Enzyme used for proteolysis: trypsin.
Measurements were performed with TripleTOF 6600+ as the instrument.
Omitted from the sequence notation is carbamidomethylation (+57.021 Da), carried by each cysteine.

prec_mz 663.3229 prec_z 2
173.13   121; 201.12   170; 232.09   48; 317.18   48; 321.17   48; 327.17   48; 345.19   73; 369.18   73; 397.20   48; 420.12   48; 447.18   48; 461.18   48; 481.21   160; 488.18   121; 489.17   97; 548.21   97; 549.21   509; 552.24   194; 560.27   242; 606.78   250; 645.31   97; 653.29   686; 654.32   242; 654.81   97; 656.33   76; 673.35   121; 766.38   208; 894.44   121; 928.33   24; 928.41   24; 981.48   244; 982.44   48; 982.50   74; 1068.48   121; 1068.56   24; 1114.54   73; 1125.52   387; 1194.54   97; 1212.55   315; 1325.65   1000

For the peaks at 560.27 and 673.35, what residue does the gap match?
For a gap of 113.08, the match is leucine or isoleucine (L/I), with residue mass 113.08.

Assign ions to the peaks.
653.29 is y6; 1125.52 is y11; 1212.55 is y12; 606.78 is y12++; 981.48 is y9; 560.27 is b6; 654.32 is precursor-H2O++; 766.38 is y7; 552.24 is y5; 201.12 is b2; 481.21 is y4; 673.35 is b7; 894.44 is y8; 173.13 is a2; 1068.48 is y10; 654.81 is precursor-NH3++; 1194.54 is y12-H2O; 656.33 is b7-NH3; 232.09 is int. SGS; 327.17 is b4-H2O

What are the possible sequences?
1. LSGSSQITACSSK - 99%

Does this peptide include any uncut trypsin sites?
Missed sites: 0.

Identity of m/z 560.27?
The signal at m/z 560.27 is annotated b6: the first 6 residues (LSGSSQ), charge 1+.